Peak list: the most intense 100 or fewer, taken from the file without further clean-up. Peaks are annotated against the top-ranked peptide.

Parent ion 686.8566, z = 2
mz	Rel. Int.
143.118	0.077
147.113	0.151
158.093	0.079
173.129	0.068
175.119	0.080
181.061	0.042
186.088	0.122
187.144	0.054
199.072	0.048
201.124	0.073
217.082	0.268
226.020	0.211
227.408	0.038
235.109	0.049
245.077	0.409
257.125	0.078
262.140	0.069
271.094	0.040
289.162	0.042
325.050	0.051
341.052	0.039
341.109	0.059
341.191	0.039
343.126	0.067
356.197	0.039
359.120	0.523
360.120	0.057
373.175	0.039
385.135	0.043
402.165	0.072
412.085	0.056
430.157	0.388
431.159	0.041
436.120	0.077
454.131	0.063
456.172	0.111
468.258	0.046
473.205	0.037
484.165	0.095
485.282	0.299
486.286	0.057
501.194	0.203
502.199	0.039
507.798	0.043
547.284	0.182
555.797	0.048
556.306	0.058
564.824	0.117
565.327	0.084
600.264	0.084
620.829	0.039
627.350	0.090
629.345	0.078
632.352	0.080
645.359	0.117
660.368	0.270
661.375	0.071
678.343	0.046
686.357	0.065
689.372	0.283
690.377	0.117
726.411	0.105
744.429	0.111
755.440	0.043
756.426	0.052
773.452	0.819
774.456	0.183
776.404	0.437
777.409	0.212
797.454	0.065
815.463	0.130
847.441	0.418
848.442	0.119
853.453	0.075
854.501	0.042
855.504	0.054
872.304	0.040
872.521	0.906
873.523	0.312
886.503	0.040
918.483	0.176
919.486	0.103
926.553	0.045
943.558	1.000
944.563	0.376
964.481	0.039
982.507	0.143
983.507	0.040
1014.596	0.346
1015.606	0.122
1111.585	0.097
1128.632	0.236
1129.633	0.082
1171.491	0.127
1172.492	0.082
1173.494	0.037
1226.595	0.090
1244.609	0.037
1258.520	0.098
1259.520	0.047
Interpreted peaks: 147.113 is y1, 262.140 is y2, 547.284 is y4, 660.368 is y5, 773.452 is y6, 872.521 is y7, 943.558 is y8, 1014.596 is y9, 507.798 is y9(2+), 1128.632 is y10, 564.824 is y10(2+), 629.345 is y11(2+), 245.077 is b2, 359.120 is b3, 430.157 is b4, 501.194 is b5, 600.264 is b6, 1111.585 is b10, 1226.595 is b11, 373.175 is y3-H2O, 755.440 is y6-H2O, 756.426 is y6-NH3, 854.501 is y7-H2O, 556.306 is y10-NH3(2+), 620.829 is y11-NH3(2+), 341.109 is b3-H2O, 484.165 is b5-NH3, 217.082 is a2, 402.165 is a4, 678.343 is p-NH3(2+), 158.093 is internal-NA-CO, 186.088 is internal-NA, 257.125 is internal-NAA, 360.120 is b3+i, 431.159 is b4+i, 502.199 is b5+i, 565.327 is y10(2+)+i, 661.375 is y5+i, 774.456 is y6+i, 873.523 is y7+i, 944.563 is y8+i, 1015.606 is y9+i, 1129.633 is y10+i
Candidates:
  DENAAVIIREDK (confident, 99%)
Molecular formula: C57H97N17O22
Intensity explained: 61%
Bond coverage: 10 of 11
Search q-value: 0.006
Protein's organism: Streptococcus pneumoniae
Neutral mass: 1371.699 Da

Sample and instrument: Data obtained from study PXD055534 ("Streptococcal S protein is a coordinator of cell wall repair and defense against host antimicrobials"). The sample comes from Streptococcus pneumoniae D39. Recorded for this sample: strain: D39; material: cell lysate; medium: C+Y medium; time: exponential phase (OD600 0.2); extract: GFP-Trap pull-down. Proteolysis was carried out with trypsin. The experiment used Orbitrap Exploris 480 as its mass spectrometer.